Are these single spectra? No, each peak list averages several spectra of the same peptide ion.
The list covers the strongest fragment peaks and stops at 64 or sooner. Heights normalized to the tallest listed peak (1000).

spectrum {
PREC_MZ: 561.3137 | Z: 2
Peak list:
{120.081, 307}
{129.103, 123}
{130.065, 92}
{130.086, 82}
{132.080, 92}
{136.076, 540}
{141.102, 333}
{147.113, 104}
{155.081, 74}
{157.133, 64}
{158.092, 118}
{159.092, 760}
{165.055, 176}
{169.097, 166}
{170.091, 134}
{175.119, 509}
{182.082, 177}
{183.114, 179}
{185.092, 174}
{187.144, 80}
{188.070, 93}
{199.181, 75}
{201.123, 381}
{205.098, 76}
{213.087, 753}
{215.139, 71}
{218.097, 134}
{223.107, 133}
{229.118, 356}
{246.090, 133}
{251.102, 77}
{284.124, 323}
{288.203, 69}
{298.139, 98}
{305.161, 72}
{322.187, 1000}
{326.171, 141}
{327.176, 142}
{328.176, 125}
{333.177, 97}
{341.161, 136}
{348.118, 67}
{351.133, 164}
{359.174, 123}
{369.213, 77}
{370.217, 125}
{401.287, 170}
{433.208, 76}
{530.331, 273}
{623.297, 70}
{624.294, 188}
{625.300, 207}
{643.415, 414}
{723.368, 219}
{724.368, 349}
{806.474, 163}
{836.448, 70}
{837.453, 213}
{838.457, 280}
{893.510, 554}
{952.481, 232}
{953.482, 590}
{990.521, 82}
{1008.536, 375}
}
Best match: IDSYLELLR (confidence 99%)
Calculated monoisotopic mass: 1120.6128 Da
Residues whose order the peaks leave open: none
Labelled peaks: 175.119: y1; 288.203: y2; 401.287: y3; 530.331: y4; 643.415: y5; 806.474: y6; 893.510: y7; 1008.536: y8; 229.118: b2; 158.092: y1-NH3; 990.521: y8-H2O; 298.139: b3-H2O; 201.123: a2; 136.076: immonium Y

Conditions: The sample was prepared from Escherichia coli. Fragmentation technique: HCD.